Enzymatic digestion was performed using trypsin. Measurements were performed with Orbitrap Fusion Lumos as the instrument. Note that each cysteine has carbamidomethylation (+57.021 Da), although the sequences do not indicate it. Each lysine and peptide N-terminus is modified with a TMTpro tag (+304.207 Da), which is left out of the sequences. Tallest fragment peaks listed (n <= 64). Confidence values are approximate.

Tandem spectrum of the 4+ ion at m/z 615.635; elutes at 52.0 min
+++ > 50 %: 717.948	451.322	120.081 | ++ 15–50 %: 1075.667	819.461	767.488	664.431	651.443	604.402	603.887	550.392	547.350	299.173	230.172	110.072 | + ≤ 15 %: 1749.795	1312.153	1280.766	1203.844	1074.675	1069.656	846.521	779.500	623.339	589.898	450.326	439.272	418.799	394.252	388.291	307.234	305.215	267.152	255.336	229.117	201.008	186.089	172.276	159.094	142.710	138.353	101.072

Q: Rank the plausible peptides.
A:
- VKAEGILDVFQTVK | 0.99

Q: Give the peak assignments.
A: 101.07 (imm. Q) | 120.08 (imm. F) | 305.22 (tag ion) | 418.80 (b2++) | 451.32 (y1+) | 547.35 (b5++) | 550.39 (y2+) | 603.89 (b6++) | 651.44 (y3+) | 717.95 (b8++) | 767.49 (b9++) | 779.50 (y4+)

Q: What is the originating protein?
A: Receptor-type tyrosine-protein phosphatase alpha (Ptpra, P18052), residues 779 to 792.

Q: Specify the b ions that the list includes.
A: b2, b5, b6, b8 and b9.

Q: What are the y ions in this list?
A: y1, y2, y3 and y4.